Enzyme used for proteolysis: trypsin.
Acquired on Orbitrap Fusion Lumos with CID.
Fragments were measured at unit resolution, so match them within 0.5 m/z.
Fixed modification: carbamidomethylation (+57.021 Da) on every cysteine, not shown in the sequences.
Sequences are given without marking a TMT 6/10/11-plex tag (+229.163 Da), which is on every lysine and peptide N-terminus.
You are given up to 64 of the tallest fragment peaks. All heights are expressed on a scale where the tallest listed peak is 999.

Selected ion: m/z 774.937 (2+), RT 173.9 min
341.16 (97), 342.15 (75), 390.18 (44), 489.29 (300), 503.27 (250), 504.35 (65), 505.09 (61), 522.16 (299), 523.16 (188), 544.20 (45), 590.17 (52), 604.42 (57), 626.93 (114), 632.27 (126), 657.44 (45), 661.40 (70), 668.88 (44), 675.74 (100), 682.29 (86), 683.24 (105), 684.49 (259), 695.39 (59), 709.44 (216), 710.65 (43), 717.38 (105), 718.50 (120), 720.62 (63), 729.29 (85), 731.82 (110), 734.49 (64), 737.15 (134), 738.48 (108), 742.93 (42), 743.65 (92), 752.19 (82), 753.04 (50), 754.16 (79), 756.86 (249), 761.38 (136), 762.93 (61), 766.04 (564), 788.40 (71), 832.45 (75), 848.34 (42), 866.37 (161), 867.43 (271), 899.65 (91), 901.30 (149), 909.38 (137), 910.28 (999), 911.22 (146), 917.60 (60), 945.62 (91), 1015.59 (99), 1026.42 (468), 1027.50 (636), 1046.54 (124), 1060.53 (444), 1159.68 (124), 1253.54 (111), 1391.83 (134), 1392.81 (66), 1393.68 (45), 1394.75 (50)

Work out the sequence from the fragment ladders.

Precursor at m/z 774.937 and 2+, hence neutral mass 1547.859 Da.

y ladder, read from the C-terminal end, beginning with water plus a proton (19.018):
y2 489.29: +470.27 = perhaps K(+229.16) + L/I (order unknown)
y4 717.38: +228.09 = perhaps D + L/I, or E + V, or M + P, or N + N (order unknown)
y5 788.40: +71.02 = A
y6 917.60: +129.20 = E
y7 1046.54: +128.94 = E
y8 1159.68: +113.14 = L/I
Spacing between the final y ion and MH+: 389.19 = C(+57.02) with the terminal +229.16

b ladder from the N-terminus, baseline proton = 1.007:
b1 390.18: +389.17 = C(+57.02) with the terminal +229.16
b2 503.27: +113.09 = L/I
b3 632.27: +129.00 = E
b4 761.38: +129.11 = E
b5 832.45: +71.07 = A
b6 945.62: +113.17 = L/I
b7 1060.53: +114.91 = D
Between the last b ion and the whole peptide (MH+ - H2O): 470.33 = perhaps K(+229.16) + L/I (order unknown)

What the steps support is CLEEALD[470.27]; they leave the rest open. Any L could be I.

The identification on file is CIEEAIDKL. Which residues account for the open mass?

470.27 Da is K[+229.1629]L, whose residues add up to 470.342.
Calculated mass 1547.863 Da; observed 1547.859 Da.

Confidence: confident
Identified fragments: 390.18 -> b_1, 489.29 -> y_2, 503.27 -> b_2, 504.35 -> b_2 isotope, 632.27 -> b_3, 709.44 -> b_8++, 717.38 -> y_4, 761.38 -> b_4, 766.04 -> prec-H2O++, 788.40 -> y_5, 832.45 -> b_5, 917.60 -> y_6, 945.62 -> b_6, 1046.54 -> y_7, 1060.53 -> b_7, 1159.68 -> y_8